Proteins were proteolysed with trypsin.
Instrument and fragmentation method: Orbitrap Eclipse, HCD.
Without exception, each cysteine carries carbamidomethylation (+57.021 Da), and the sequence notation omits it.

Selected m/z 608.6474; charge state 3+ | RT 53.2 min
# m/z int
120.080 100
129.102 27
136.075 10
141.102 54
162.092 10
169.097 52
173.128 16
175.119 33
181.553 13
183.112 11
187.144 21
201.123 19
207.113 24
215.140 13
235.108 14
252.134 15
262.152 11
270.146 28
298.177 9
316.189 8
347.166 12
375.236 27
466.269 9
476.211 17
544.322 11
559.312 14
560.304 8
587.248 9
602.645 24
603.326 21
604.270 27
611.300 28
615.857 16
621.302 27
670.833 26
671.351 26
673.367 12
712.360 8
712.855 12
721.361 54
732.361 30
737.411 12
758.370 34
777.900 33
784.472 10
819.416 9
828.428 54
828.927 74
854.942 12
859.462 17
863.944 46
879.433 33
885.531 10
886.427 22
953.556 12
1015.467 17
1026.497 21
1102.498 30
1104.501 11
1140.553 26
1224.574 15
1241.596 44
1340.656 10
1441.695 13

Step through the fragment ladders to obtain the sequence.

Precursor at m/z 608.6474 and 3+, hence neutral mass 1822.920 Da.

We read the y series from the C-terminus, starting from water plus a proton (19.018):
y1 175.119: +156.101 = R
y3 347.166: +172.047 = a gap that may be D + G (this step gives no order)
y4 476.211: +129.045 = E
y5 604.270: +128.059 = Q
y6 732.361: +128.091 = K
y7 879.433: +147.072 = F
y8 1026.497: +147.064 = F
y9 1140.553: +114.056 = N
y10 1241.596: +101.043 = T
y11 1340.656: +99.060 = V
y12 1441.695: +101.039 = T
Difference between MH+ and the last y ion: 382.23 = residues not identified by this step

b series (read from the N-terminus; start 1.007, a proton):
b2 169.097: +168.090 = a gap that may be A + P (this step gives no order)
b3 270.146: +101.049 = T

Between the cleavages of b 270.146 and y 1441.695, by the precursor mass: 113.09 = L/I

Combined: <168.090>TLTVTNFFKQE<172.047>R. These steps give only the mass of each gap. L is written for L/I.

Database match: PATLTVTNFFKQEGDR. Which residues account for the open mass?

- PA: calculated 168.090, observed 168.090
- GD: calculated 172.048, observed 172.047
The whole peptide comes to 1822.921 Da, against 1822.920 measured.

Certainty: 99%
Peak annotations:
120.080 → F immonium
141.102 → a2
169.097 → b2
173.128 → int(TV-CO)
175.119 → y1
183.112 → int(TV-H2O)
187.144 → int(TL-CO)
201.123 → int(TV)
215.140 → int(TL)
252.134 → b3-H2O
270.146 → b3
298.177 → int(TLT-H2O)
316.189 → int(TLT)
347.166 → y3
466.269 → b5-H2O
476.211 → y4
587.248 → y5-NH3
602.645 → precursor-H2O(3+)
604.270 → y5
621.302 → y10(2+)
670.833 → y11(2+)
712.360 → y12-H2O(2+)
712.855 → y12-NH3(2+)
721.361 → y12(2+)
732.361 → y6
777.900 → y13(2+)
819.416 → y14-H2O(2+)
828.428 → y14(2+)
828.927 → y14(2+) isotope
854.942 → y15-H2O(2+)
863.944 → y15(2+)
879.433 → y7
1026.497 → y8
1140.553 → y9
1224.574 → y10-NH3
1241.596 → y10
1340.656 → y11
1441.695 → y12